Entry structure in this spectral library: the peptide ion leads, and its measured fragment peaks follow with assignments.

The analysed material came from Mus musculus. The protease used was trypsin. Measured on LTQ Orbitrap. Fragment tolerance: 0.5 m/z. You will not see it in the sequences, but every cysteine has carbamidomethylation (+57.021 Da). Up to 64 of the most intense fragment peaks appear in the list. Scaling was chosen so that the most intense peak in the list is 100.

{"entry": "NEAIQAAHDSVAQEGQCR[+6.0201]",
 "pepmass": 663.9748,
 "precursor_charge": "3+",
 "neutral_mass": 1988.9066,
 "data": [[341.4, 2, "y2"], [419.1, 2], [427.8, 3], [468.4, 3], [469.3, 2], [482.3, 2], [510.4, 2], [520.5, 3], [526.4, 15, "y4"], [529.0, 3], [539.3, 2, "b5-NH3"], [553.4, 3], [554.7, 3], [559.9, 6], [568.8, 5, "b11^2"], [578.1, 59, "y10^2"], [579.0, 3], [595.5, 2], [602.4, 12], [603.6, 4], [604.4, 6, "b12^2"], [605.3, 3], [610.6, 3], [633.2, 8], [636.2, 2], [637.4, 2, "y5-H2O"], [642.2, 59], [649.5, 3], [651.4, 2], [652.3, 2], [653.5, 3], [655.0, 100, "y5"], [656.1, 2, "y5 iso1"], [668.3, 2], [673.4, 6], [674.4, 2], [681.4, 2], [707.6, 3], [708.5, 3], [724.2, 5], [732.8, 26, "b14^2"], [733.7, 5], [734.5, 3], [744.4, 6], [745.4, 3], [761.5, 4, "b15^2"], [781.8, 3], [783.6, 5], [788.5, 5], [815.4, 6], [816.5, 3], [825.5, 8, "b16^2"], [826.9, 2], [854.2, 6], [874.0, 4, "y16^2"], [905.5, 4, "b17^2"], [944.4, 5], [945.5, 3], [1019.4, 2], [1037.5, 2, "b10"], [1136.6, 6, "b11"], [1154.6, 12], [1155.6, 7], [1207.5, 3, "b12"]]}
Estimated probability: 0.99

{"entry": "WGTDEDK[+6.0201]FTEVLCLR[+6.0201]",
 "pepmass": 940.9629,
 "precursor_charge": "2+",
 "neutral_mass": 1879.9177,
 "data": [[442.3, 6, "b4-H2O"], [443.2, 8, "b4-NH3"], [454.3, 16, "y3"], [460.3, 10, "b4"], [567.5, 27, "y4"], [589.4, 5], [666.5, 33, "y5"], [667.6, 11, "y5 iso1"], [686.4, 9, "b6-H2O"], [702.6, 8], [704.4, 16, "b6"], [705.3, 6, "b6 iso1"], [711.5, 7, "y11^2"], [769.1, 14, "y12^2"], [777.3, 5], [795.5, 27, "y6"], [810.6, 20], [817.0, 7], [819.4, 13, "y13^2"], [820.1, 9], [838.4, 14, "b7"], [839.5, 8, "b7 iso1"], [848.4, 21], [882.6, 10], [890.7, 7], [895.4, 6], [896.5, 62, "y7"], [897.6, 41, "y7 iso1"], [898.6, 12], [910.2, 24], [914.9, 10], [919.3, 28], [920.0, 9], [923.3, 65], [924.2, 26], [929.7, 5], [931.3, 7], [932.4, 100, "precursor-H2O^2"], [966.9, 7], [967.7, 17], [968.6, 7], [970.5, 7], [985.4, 7, "b8"], [1025.6, 6, "y8-H2O"], [1042.8, 14], [1043.6, 63, "y8"], [1044.5, 38, "y8 iso1"], [1122.9, 10], [1123.7, 6], [1177.1, 7], [1177.8, 56, "y9"], [1178.8, 31, "y9 iso1"], [1196.8, 7], [1215.4, 12], [1216.6, 11], [1292.7, 37, "y10"], [1293.8, 12, "y10 iso1"], [1314.7, 12, "b11"], [1403.7, 6, "y11-H2O"], [1421.8, 18, "y11"], [1422.9, 13, "y11 iso1"], [1427.5, 9], [1428.6, 6], [1701.7, 6]]}
Estimated probability: 0.99

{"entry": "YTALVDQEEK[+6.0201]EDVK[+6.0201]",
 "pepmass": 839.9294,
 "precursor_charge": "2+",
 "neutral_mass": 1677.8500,
 "data": [[252.3, 9, "y2"], [318.1, 10, "b3-H2O"], [385.2, 7], [421.2, 5, "a4"], [459.2, 8], [484.8, 7], [490.3, 6], [494.4, 6], [496.4, 12, "y4"], [503.5, 5], [530.2, 10, "b5-H2O"], [605.2, 5], [607.4, 8], [615.6, 7], [630.4, 16, "y5"], [663.4, 5, "b6"], [668.2, 7], [669.6, 7], [672.3, 20], [673.1, 7], [707.9, 19, "y12^2"], [714.4, 9, "b12^2"], [745.9, 8], [746.5, 6], [755.3, 5], [758.3, 9], [759.7, 6, "y6"], [796.4, 9], [800.6, 5], [817.9, 6], [818.7, 29], [821.7, 15], [822.7, 12], [830.7, 41, "precursor-H2O^2"], [831.6, 17], [864.5, 5], [880.1, 9], [888.5, 10, "y7"], [979.5, 10], [998.5, 8, "y8-H2O"], [999.6, 18, "y8-NH3"], [1000.7, 8, "y8-NH3 iso1"], [1015.8, 6], [1016.7, 20, "y8"], [1049.6, 6, "b9"], [1129.7, 6], [1130.8, 10], [1131.6, 56, "y9"], [1132.6, 14, "y9 iso1"], [1163.5, 10], [1229.5, 11], [1230.8, 36, "y10"], [1231.8, 10, "y10 iso1"], [1242.7, 8], [1268.7, 5], [1285.7, 13], [1286.8, 8], [1312.7, 12, "b11"], [1410.8, 5, "b12-NH3"], [1426.8, 16], [1427.7, 100, "b12"], [1428.7, 34, "b12 iso1"], [1526.6, 19, "b13"], [1527.8, 15, "b13 iso1"]]}
Estimated probability: 0.99

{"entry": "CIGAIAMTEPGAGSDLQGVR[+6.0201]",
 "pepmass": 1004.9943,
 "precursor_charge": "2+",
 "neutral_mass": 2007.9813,
 "data": [[402.2, 1], [515.3, 3, "b5"], [531.2, 2], [578.6, 2], [586.5, 2, "b6"], [693.7, 2], [717.3, 4, "b7"], [727.2, 2], [780.5, 2, "y7"], [797.8, 3], [798.5, 2], [800.4, 5, "b8-H2O"], [801.7, 1], [816.4, 2], [818.3, 5, "b8"], [834.0, 3], [837.5, 9, "y8"], [838.4, 4, "y8 iso1"], [856.4, 1], [868.4, 2], [871.4, 1], [908.6, 3, "y9"], [911.6, 2], [919.4, 2], [929.3, 24, "b9-H2O"], [930.5, 7, "b9-H2O iso1"], [947.4, 29, "b9"], [948.4, 6], [954.5, 2], [961.6, 3], [962.6, 8], [965.7, 2], [983.3, 2], [987.1, 7], [987.7, 13], [988.6, 10], [996.1, 2], [1044.5, 4], [1062.6, 100, "y11"], [1063.7, 18, "y11 iso1"], [1083.6, 2], [1154.4, 2, "b12-H2O"], [1172.5, 5, "b12"], [1173.5, 4, "b12 iso1"], [1191.6, 13, "y12"], [1192.7, 4, "y12 iso1"], [1292.6, 14, "y13"], [1293.8, 3, "y13 iso1"], [1316.6, 2, "b14"], [1370.7, 2], [1405.7, 2, "y14-H2O"], [1423.7, 10, "y14"], [1424.7, 2, "y14 iso1"], [1476.9, 2], [1494.7, 14, "y15"], [1495.9, 3, "y15 iso1"], [1544.7, 2, "b16"], [1607.8, 3, "y16"], [1654.7, 1], [1672.2, 2], [1672.9, 2], [1736.0, 2, "y18"], [1828.7, 5, "b19"], [1829.8, 4, "b19 iso1"]]}
Estimated probability: 0.98